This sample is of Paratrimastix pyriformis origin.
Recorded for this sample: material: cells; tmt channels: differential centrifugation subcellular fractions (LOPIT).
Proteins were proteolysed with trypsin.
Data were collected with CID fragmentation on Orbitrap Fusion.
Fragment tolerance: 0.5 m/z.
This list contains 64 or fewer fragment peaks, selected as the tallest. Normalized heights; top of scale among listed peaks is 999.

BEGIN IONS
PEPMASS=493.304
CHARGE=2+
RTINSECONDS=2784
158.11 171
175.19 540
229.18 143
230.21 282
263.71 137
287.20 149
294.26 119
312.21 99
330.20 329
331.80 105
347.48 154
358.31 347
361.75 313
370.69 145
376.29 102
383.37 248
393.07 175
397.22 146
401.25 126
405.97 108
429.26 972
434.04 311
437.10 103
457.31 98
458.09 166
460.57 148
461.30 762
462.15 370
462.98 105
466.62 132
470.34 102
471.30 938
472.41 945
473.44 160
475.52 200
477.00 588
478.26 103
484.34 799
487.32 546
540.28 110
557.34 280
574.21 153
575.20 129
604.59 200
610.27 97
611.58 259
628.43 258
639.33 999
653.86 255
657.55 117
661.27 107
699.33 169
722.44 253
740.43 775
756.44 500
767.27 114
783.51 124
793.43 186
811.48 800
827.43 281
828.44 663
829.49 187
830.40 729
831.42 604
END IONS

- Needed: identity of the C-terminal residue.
  Arginine, i.e. R.

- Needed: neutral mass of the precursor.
  Mass (neutral) 984.593 Da, computed as (m/z − 1.00728) × 2.

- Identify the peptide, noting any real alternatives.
  (tmt)-GAAPLTAR
Estimated probability: 0.99

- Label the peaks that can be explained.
  158.11 [y1-NH3]; 175.19 [y1]; 287.20 [b1]; 330.20 [a2]; 358.31 [b2]; 401.25 [a3]; 429.26 [b3]; 484.34 [prec-H2O++]; 540.28 [y5-NH3]; 557.34 [y5]; 628.43 [y6]; 639.33 [b5]; 699.33 [y7]; 722.44 [b6-H2O]; 740.43 [b6]; 783.51 [a7]; 793.43 [b7-H2O]; 811.48 [b7]

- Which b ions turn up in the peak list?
  b1, b2, b3, b5, b6 and b7.

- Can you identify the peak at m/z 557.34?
  The identity of the m/z 557.34 peak is y5: the last 5 residues (PLTAR), charge 1+.

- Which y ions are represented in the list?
  y1, y5, y6 and y7.